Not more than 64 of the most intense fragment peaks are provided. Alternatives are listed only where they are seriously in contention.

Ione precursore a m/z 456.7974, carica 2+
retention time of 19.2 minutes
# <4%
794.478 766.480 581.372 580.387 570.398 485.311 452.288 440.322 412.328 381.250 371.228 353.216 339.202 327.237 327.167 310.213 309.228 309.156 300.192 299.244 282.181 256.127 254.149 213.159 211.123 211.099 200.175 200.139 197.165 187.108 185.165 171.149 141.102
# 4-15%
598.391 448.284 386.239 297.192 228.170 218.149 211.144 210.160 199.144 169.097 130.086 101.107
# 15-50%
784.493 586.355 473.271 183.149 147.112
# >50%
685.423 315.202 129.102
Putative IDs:
1. KVVISAPAK (prob. 99%)
Mods: none
Elemental formula: C42H77N11O11
Share of listed intensity explained: 90%
Bonds covered: 8 of 8
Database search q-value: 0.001
Identified fragments: y1 147.11, y2 218.15, y3 315.20, y4 386.24, y5 473.27, y6 586.36, y7 685.42, y8 784.49, b2 228.17, b3 327.24, b4 440.32, b6 598.39, b8 766.48, y1-H2O 129.10, y1-NH3 130.09, y2-H2O 200.14, y3-H2O 297.19, b2-H2O 210.16, b2-NH3 211.14, b3-H2O 309.23, b3-NH3 310.21, a1 101.11, a2 200.18, a3 299.24, a4 412.33, a6 570.40, p-NH3 2+ 448.28, int AP-CO 141.10, int AP 169.10, int VV-CO 171.15, int VI-CO 185.17, int VV 199.14, int VI 213.16, int SAP 256.13, int VIS-H2O 282.18, int VIS 300.19, int SAPA 327.17, int VISA 371.23

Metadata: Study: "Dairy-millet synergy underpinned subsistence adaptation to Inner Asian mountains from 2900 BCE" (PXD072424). Palaeoproteomic analysis of archaeological human dental calculus from a long-used mountain cemetery, spanning about 3000 BCE to 1400 CE. It traces dairy consumption, including the milk species, over time alongside isotope evidence for millet consumption. Each run is calculus from one individual, with one individual injected twice. Experimental condition: organism: Homo sapiens; material: dental calculus; extract: EDTA demineralization, FASP tryptic digest. Digestion enzyme: trypsin. The peptides were measured on Q Exactive HF.